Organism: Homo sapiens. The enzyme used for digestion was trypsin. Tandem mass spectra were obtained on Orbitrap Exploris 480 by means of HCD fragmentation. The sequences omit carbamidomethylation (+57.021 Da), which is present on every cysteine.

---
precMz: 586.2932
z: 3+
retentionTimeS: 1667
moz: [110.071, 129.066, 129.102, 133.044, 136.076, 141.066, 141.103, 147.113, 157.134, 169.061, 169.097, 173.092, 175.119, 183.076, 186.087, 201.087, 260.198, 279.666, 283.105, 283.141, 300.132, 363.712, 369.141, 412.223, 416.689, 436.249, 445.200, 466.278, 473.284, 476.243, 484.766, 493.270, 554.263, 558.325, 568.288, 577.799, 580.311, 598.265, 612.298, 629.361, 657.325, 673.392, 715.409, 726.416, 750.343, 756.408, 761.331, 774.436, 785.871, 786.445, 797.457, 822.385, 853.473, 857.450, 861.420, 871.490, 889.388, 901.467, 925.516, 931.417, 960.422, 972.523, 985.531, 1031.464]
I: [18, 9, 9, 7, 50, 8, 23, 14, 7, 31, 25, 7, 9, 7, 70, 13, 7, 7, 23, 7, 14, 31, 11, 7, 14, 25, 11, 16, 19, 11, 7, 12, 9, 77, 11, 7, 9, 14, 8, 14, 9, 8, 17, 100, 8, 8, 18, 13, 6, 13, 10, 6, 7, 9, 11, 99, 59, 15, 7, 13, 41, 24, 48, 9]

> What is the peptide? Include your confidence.
* APPTACYAGAAPAPSQVK - 99%

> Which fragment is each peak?
129.066: int. AG
129.102: y1-18
133.044: immonium C(cam)
136.076: immonium Y
141.103: a2
147.113: y1
169.097: b2
173.092: int. TA
279.666: y5^2
363.712: y7^2
412.223: int. PSQV
558.325: y5
580.311: y12^2
598.265: b6
629.361: y6
726.416: y7
761.331: b7
797.457: y8
889.388: b9
925.516: y10
960.422: b10
1031.464: b11